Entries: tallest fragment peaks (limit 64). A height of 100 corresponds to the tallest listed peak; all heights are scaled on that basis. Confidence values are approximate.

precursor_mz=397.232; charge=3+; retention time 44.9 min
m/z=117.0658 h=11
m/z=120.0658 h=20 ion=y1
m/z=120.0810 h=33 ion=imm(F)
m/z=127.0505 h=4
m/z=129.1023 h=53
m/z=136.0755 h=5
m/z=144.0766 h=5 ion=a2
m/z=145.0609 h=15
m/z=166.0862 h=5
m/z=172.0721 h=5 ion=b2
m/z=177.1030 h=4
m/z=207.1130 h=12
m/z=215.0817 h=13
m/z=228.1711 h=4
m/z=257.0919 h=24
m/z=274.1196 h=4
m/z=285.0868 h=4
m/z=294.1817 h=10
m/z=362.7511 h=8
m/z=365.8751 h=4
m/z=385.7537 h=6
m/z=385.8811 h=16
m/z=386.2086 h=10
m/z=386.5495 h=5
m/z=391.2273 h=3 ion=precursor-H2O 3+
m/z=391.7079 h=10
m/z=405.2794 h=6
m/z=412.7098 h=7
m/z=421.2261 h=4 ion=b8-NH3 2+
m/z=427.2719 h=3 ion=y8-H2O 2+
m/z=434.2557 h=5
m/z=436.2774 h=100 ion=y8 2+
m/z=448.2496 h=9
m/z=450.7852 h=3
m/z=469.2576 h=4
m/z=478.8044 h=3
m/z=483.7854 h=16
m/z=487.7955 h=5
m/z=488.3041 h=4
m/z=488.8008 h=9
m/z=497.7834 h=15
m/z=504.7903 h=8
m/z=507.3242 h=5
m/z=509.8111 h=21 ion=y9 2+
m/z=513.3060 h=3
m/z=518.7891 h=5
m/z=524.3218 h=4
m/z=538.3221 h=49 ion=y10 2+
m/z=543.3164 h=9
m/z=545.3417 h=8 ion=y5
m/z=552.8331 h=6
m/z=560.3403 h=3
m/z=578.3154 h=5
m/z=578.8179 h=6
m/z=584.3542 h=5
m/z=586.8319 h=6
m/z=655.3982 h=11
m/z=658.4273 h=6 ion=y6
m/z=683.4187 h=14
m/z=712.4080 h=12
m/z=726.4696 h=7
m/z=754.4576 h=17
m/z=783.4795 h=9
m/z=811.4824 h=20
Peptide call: NGFGRIGRLVT (very high, 99%)
Mods: none
Elemental formula: C52H88N18O14
Monoisotopic mass: 1188.6727 Da
Intensity explained: 36%
Backbone bonds with an ion: 6 of 10
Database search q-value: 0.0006
Protein: Glyceraldehyde-3-phosphate dehydrogenase (GAPDH, P04406)
Position in protein: 9-19
Species: Homo sapiens
Order taken from the database: G4-R5, G7-V10

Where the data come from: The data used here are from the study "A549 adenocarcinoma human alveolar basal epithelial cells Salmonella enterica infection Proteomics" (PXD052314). Organisms in this study: Escherichia coli and Homo sapiens. Recorded for this sample: strain: A549; material: cells. The spectra come from peptides that were not subjected to protease digestion. The instrument in this experiment was Orbitrap Exploris 480; ions were fragmented by HCD.